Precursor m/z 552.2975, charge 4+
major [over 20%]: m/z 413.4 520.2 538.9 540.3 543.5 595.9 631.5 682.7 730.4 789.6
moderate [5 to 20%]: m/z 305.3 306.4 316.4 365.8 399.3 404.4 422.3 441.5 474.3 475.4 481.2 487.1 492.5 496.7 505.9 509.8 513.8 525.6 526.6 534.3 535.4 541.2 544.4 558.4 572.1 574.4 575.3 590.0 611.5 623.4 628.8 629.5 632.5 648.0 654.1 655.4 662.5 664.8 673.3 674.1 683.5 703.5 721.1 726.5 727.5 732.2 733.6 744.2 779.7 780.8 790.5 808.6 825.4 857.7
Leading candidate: GGTATAVADVGQFTSIVGVAVGTK (prob. 0.99)
Mods: none | Calculated mass: 2205.1641 Da | Explained intensity: 44% | Observed mass: 2205.161 Da | Order taken from the database: G1-V7, V10-G11, F13-I16, G22-K24
Fragment annotation:
305.3 y3
404.4 y4
475.4 y5
574.4 y6
631.5 y7
316.4 y7 2+
730.4 y8
365.8 y8 2+
590.0 y12 2+
654.1 y13 2+
732.2 y15 2+
789.6 y16 2+
558.4 b7
629.5 b8
540.3 b7-H2O
611.5 b8-H2O
726.5 b9-H2O
505.9 b12-H2O 2+
682.7 y14 2+ or b15 2+
541.2 b7-H2O isotope
632.5 y7 isotope
727.5 b9-H2O isotope

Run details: The study's record names Bathymodiolus thermophilus and Bathymodiolus azoricus. Peptides were generated by digestion with trypsin. MS2 resolution: low (0.5 m/z tolerance).